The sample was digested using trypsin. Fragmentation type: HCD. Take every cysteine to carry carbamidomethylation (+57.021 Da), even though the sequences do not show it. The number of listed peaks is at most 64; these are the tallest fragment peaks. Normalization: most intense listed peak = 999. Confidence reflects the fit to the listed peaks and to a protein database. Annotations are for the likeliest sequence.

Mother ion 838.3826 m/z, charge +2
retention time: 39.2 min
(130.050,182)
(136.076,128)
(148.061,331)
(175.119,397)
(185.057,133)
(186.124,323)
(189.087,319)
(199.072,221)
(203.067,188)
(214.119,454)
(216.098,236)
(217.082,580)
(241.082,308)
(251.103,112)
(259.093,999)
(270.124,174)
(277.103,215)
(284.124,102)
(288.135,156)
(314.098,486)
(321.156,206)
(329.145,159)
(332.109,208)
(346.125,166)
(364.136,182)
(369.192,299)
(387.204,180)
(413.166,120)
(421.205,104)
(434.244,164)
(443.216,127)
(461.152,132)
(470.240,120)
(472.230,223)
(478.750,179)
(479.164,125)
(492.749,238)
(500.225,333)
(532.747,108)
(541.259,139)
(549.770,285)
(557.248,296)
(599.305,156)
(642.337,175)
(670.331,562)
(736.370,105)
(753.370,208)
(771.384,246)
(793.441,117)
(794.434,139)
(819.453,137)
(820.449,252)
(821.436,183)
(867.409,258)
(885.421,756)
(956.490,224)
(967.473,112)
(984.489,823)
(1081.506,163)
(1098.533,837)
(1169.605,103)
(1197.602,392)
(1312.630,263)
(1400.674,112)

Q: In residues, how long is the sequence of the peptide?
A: Number of residues: 15.

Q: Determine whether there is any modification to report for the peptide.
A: Negative.

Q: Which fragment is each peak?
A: 130.050 (y1-H2O); 148.061 (y1); 185.057 (internal-DS-H2O); 186.124 (internal-NV-CO); 189.087 (internal-SE-CO); 199.072 (b2-NH3); 203.067 (internal-DS); 214.119 (internal-NV); 216.098 (b2); 217.082 (internal-SE); 259.093 (y2-H2O); 277.103 (y2); 314.098 (internal-DSE-H2O); 329.145 (internal-NVD); 332.109 (internal-DSE); 346.125 (y3-H2O); 364.136 (y3); 443.216 (b8²⁺); 461.152 (y4-H2O); 472.230 (a4); 479.164 (y4); 492.749 (b9²⁺); 500.225 (b4); 541.259 (b10-NH3²⁺); 549.770 (b10²⁺); 557.248 (b5); 599.305 (b11²⁺); 642.337 (a6); 670.331 (b6); 753.370 (b7-H2O); 771.384 (b7); 867.409 (b8-H2O); 885.421 (b8); 956.490 (a9); 967.473 (b9-NH3); 984.489 (b9); 1081.506 (b10-NH3); 1098.533 (b10); 1169.605 (a11); 1197.602 (b11); 1312.630 (b12)

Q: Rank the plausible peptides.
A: TNFHGLTNVNVDSEE
Match probability: 0.99